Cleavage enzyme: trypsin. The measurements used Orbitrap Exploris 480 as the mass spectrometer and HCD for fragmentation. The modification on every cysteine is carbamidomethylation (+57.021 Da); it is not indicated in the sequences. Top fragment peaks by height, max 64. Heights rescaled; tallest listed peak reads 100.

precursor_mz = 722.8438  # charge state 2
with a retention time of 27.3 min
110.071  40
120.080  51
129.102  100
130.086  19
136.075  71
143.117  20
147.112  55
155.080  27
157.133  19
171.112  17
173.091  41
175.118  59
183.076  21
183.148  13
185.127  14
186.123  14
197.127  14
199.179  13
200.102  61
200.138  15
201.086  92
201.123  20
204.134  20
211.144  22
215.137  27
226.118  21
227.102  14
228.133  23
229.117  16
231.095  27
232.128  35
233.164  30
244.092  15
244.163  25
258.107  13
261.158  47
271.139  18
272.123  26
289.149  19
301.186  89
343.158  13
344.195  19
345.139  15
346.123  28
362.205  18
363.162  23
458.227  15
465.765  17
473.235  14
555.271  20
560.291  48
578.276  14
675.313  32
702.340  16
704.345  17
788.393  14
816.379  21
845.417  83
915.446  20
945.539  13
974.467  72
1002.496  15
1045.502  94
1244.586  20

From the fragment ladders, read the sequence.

At charge 2+, a precursor m/z of 722.8438 gives a neutral mass of 1443.673 Da.

y series, C-terminal residue first, counted from water plus a proton (19.018):
y1 175.118: +156.100 = R
y 560.291: +385.173 = a stretch of undetermined residues
y 675.313: +115.022 = D
y 788.393: +113.080 = L/I
y 845.417: +57.024 = G
y 974.467: +129.050 = E
y 1045.502: +71.035 = A
y 1244.586: +199.084 = possibly A + Q (order not shown)
Going from the last y ion to the whole peptide (MH+): 200.09 = possibly A + E (order not shown)

b ladder as read from the N-terminus, with a proton (1.007) as the base:
b2 201.086: +200.079 = possibly A + E (order not shown)
b3 272.123: +71.037 = A

Joining the ladders at b 272.123 and y 1045.502: 128.06 = Q

What the steps support is [200.079]AQAEGLD[385.173]R; they leave the rest open. Any L could be I.

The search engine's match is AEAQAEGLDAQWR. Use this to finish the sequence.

AE accounts for the 200.079 gap (calc. 200.080).
AQW accounts for the 385.173 gap (calc. 385.175).
The peptide's calculated mass is 1443.674 Da.

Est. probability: 0.99
Labelled peaks: a2 at 173.09, y1 at 175.12, b2-H2O at 183.08, b2 at 201.09, int(AEG) at 258.11, int(AQA) at 271.14, b3 at 272.12, y4 at 560.29, y10-H2O^2+ at 578.28, y5 at 675.31, y6 at 788.39, y7 at 845.42, y8 at 974.47, y9 at 1045.50, y11 at 1244.59